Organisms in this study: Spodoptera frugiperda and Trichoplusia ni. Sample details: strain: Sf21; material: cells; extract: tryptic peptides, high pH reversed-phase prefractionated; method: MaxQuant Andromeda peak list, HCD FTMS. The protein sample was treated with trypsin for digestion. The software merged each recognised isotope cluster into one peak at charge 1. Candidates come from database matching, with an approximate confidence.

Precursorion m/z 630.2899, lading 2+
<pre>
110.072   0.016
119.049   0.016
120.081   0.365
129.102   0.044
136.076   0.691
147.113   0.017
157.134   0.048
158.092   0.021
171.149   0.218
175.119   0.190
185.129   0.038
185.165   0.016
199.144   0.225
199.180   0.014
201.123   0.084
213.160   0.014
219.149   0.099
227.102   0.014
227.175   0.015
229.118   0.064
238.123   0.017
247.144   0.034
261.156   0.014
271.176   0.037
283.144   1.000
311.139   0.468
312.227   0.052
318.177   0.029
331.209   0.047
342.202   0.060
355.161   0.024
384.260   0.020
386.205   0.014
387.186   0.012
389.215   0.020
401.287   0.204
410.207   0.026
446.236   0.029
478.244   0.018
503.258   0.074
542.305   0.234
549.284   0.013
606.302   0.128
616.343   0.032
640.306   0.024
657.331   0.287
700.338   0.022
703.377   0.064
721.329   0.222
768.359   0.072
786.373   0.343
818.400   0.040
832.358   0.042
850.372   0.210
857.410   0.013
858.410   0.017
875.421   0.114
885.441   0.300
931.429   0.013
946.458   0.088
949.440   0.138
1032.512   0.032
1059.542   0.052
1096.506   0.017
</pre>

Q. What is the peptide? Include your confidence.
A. YFVEN(deam)GAM(ox)GVR
Conf.: 99%

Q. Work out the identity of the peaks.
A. 175.119 y1, 331.209 y3, 478.244 y4, 549.284 y5, 606.302 y6, 721.329 y7, 850.372 y8, 949.440 y9, 1096.506 y10, 311.139 b2, 410.207 b3, 158.092 y1-NH3, 542.305 y6-CH4SO, 657.331 y7-CH4SO, 786.373 y8-CH4SO, 832.358 y8-H2O, 885.441 y9-CH4SO, 931.429 y9-H2O, 1032.512 y10-CH4SO, 283.144 a2, 201.123 int. VE-CO, 219.149 int. FV-CO, 229.118 int. VE, 247.144 int. FV, 120.081 immonium F, 136.076 immonium Y

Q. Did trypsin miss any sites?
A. No.

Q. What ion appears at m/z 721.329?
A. The peak at m/z 721.329 belongs to y7, i.e. the last 7 residues (NGAMGVR), charge 1+.

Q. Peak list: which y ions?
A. y1, y3, y4, y5, y6, y7, y8, y9 and y10.

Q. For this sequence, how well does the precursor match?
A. Using the theoretical m/z of 630.2899, one obtains an error of 0.0 ppm.